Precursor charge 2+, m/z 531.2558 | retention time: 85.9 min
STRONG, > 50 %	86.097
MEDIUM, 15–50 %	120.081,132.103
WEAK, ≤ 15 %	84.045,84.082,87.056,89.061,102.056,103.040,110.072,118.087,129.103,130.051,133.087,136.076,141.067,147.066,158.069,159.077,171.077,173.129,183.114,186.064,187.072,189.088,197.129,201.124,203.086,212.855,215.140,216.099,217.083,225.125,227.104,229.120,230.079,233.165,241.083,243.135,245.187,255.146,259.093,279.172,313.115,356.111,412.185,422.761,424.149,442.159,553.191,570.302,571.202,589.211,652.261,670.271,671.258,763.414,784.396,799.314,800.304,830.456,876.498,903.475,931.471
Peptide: EEDNTVELL (good)
Calculated monoisotopic mass: 1060.4924 Da | Share of listed intensity explained: 63% | Cleavages seen: 4 of 8 | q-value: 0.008 | Species: Homo sapiens | Observed mass: 1060.497 Da | Stretches of unproven order: D3-T5, V6-E7
Identified fragments: 86.097 [imm(L/I)], 132.103 [y(1)], 245.187 [y(2)], 102.056 [a(1)], 571.202 [b(5)-H2O], 589.211 [b(5)], 215.140 [int EL-CO], 84.045 [imm(E-H2O)], 243.135 [int EL], 201.124 [int TV], 173.129 [int TV-CO], 229.120 [int VE], 670.271 [b(6)-H2O], 241.083 [b(2)-H2O], 225.125 [int EL-H2O], 259.093 [b(2)], 800.304 [b(7)-NH3], 671.258 [b(6)-NH3], 216.099 [int NT], 183.114 [int TV-H2O], 230.079 [int DN], 87.056 [imm(N)], 799.314 [b(7)-H2O], 356.111 [b(3)-H2O]

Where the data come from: Species sampled: Homo sapiens. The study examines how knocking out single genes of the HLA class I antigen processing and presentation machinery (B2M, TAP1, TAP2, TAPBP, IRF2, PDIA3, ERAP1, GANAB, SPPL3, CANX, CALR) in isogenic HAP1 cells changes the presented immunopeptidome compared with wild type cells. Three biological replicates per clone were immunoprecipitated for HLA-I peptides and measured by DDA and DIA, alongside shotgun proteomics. The sample: strain: HAP1; material: cultured cells; extract: HLA class I immunopeptides (W6/32 immunoprecipitation). The peptides under study were measured in the absence of a protease digestion step. Note that the data were acquired on Q Exactive HF with HCD fragmentation.